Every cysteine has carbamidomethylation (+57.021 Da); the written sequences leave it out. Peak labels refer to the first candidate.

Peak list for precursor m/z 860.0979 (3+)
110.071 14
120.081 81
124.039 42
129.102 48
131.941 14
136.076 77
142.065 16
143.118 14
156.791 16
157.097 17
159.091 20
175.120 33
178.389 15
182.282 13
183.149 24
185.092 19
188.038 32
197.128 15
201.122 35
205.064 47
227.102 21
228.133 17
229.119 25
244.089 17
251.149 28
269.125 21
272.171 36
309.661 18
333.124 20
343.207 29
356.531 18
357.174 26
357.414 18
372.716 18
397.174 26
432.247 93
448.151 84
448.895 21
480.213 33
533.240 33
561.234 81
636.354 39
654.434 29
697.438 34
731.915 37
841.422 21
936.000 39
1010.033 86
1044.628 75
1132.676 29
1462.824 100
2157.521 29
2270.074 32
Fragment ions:
110.071: imm H
120.081: imm F
136.076: imm Y
157.097: SP-CO internal
175.120: y1
185.092: SP internal
201.122: DI-CO internal
205.064: b2
229.119: DI internal
251.149: LH internal
269.125: b3-CH4SO
272.171: y2
333.124: b3
343.207: y3
448.151: b4
533.240: a5
561.234: b5
697.438: y6
731.915: y13^2
936.000: y17^2
1044.628: y9
1462.824: y13
Proposed sequence: GM(+15.99)QDIFSASYPFSSPLHLQLAPR (99%)
Molecular formula: C117H176N30O34S | Mass error: +1.3 ppm | Protein: GRB2-associated and regulator of MAPK protein 1 (GAREM1, Q9H706) | Location: 772-794 | Order not fixed by the main ion series: G1-M2, S7-Y10, P11-S14, P15-H17, L18-L20

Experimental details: Taxonomy: Homo sapiens. The digestion used trypsin. Fragmentation technique: HCD.